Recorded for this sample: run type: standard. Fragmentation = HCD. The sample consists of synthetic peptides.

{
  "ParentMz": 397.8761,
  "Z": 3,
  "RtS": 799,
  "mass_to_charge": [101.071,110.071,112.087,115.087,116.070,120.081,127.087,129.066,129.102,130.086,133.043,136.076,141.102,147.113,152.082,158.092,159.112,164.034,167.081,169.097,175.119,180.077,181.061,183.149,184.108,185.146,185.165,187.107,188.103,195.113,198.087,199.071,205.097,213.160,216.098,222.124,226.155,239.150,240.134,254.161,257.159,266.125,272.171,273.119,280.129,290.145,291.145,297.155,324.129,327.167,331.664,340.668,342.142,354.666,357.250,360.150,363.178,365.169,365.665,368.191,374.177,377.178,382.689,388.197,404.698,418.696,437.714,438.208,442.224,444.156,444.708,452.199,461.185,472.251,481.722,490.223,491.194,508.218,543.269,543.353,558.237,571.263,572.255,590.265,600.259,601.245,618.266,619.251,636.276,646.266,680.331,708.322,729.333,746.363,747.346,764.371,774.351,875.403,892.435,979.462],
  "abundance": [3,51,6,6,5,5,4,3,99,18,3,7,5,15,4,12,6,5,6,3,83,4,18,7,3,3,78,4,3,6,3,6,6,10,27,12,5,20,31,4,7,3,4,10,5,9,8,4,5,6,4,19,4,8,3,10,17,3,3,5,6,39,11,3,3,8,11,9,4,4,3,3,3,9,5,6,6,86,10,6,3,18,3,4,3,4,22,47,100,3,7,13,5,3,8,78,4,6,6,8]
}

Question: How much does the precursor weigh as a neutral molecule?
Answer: 1190.606 Da = 3 × (m/z − 1.00728).

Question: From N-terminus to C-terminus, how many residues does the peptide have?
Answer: The peptide is 10 residues long.

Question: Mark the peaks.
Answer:
y_1 175.12
y_2 290.15
y_3 377.18
y_4 508.22
y_5 636.28
y_6 764.37
y_6²⁺ 382.69
y_7 892.44
y_8 979.46
b_2 213.16
y_1-NH3 158.09
y_2-NH3 273.12
y_3-NH3 360.15
y_4-NH3 491.19
y_5-H2O 618.27
y_5-NH3 619.25
y_6-H2O 746.36
y_6-NH3 747.35
y_6-NH3²⁺ 374.18
y_7-NH3 875.40
y_7-H2O²⁺ 437.71
y_7-NH3²⁺ 438.21
y_8-NH3²⁺ 481.72
a_2 185.17
internal VS-CO 159.11
internal VS-H2O 169.10
internal VS 187.11
internal SQ-CO 188.10
internal SQ-H2O 198.09
internal SQ 216.10
internal QK 257.16
internal SQKQ 472.25
Imm-Q 101.07
Imm-R-NH3 112.09

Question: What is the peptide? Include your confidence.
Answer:
- IVSQKQMSDR, 99%
Likely interfering peptide: PRMGEHQPLK, charge 3, m/z 398.21; its peaks: y_1 147.11, b_2 254.16, y_3 357.25, b_4 442.22, b_5 571.26, b_6 708.32